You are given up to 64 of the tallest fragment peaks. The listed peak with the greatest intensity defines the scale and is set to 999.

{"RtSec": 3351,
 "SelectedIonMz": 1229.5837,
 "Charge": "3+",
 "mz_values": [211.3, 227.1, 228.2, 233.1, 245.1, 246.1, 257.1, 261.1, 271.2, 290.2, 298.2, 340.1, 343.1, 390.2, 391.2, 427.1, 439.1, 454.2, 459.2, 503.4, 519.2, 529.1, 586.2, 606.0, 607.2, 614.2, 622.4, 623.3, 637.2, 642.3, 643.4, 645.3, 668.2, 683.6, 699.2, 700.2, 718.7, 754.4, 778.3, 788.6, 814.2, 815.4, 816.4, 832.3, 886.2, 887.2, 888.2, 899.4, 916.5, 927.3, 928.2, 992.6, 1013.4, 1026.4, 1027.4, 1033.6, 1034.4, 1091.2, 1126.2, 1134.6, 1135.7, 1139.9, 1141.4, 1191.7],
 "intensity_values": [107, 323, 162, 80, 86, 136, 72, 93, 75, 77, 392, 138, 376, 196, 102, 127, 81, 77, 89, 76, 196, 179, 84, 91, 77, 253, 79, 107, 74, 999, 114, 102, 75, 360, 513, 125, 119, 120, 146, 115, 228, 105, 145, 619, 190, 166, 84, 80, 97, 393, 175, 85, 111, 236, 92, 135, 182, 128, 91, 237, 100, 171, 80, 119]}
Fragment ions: y2 +DR = 290.2, y3 +H = 427.1, y6 +SGQ = 699.2, y7 +D = 814.2, y8 +L = 927.3, y9 +V = 1026.4, y12++ +PEL = 683.6, y19++ = 1091.2, b3 +ARN[Deamidated] = 343.1, b5 +GE = 529.1, b6 +I = 642.3, b8 +PF = 886.2, b18++ = 1013.4, b20++ +PE = 1126.2, a6 = 614.2, b9 or y18-H2O++ = 1033.6, b10 or y20++ = 1134.6, b11 or y21++ = 1191.7, b6 M+1 = 643.4, y6 M+1 = 700.2, y7 M+1 = 815.4, y8 M+1 = 928.2, y9 M+1 = 1027.4
Ranking: {"ARN[Deamidated]GEIPFFTGIDSPYEEPEAPELVLDSGQHDR": "98%"}
Modified residues: deamidation on N3 | Elemental formula: C162H240N42O57 | Precursor mass error: +3.3 ppm | Backbone bonds with an ion: 14 of 32 | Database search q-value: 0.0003 | Observed mass: 3685.729 Da | Residues the ladder does not order: A1-N3, G4-E5, P7-F8, F9-S14, P15-E18, P19-E20, P22-L24, S28-Q30, D32-R33

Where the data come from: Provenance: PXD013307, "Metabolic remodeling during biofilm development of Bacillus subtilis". Taxonomy: Bacillus subtilis subsp. subtilis NCIB 3610 = ATCC 6051 = DSM 10. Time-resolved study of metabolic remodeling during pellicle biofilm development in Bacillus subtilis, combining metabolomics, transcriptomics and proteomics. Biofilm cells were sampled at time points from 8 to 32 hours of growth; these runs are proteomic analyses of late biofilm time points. Sample conditions: strain: NCIB 3610; material: pellicle biofilm cells; time: 32 h. Cleavage enzyme: trypsin. The technique used to fragment the peptides was HCD. Fragment masses are of low resolution, good to about 0.5 m/z.